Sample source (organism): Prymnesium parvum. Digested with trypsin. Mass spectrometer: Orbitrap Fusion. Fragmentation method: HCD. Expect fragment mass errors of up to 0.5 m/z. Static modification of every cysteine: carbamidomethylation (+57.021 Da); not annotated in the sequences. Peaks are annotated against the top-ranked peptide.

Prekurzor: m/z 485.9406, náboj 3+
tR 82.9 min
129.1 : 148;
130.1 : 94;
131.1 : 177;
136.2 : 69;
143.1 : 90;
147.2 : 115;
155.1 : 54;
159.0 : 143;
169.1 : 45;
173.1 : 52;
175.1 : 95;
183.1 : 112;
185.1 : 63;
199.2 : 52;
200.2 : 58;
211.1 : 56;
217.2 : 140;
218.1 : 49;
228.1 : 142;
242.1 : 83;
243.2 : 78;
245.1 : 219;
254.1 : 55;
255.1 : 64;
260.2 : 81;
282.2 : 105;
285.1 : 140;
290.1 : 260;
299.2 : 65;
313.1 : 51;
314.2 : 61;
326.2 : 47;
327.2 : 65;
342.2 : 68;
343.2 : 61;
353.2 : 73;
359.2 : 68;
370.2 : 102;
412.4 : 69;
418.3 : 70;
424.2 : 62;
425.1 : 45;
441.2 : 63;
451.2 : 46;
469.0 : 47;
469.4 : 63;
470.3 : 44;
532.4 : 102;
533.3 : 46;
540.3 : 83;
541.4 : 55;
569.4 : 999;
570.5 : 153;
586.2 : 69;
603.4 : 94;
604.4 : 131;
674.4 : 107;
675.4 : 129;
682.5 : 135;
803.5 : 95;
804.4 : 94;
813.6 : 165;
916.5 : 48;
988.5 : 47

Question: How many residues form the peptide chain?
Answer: Number of residues: 15.

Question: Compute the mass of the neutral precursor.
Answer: 1454.800 Da, calculated as (m/z − 1.00728) × 3.

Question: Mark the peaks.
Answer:
- 129.1: y1-H2O+
- 143.1: b2+
- 147.2: y1+
- 242.1: b3+
- 260.2: y2+
- 353.2: b4-NH3+
- 370.2: b4+
- 469.4: b5+
- 532.4: y5+
- 533.3: y5+ 13C
- 540.3: b6+
- 603.4: y6+
- 674.4: y7+
- 803.5: y8+
- 916.5: y9+

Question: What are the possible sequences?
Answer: AAVQVALEAANGTLK
Estimated probability: 0.99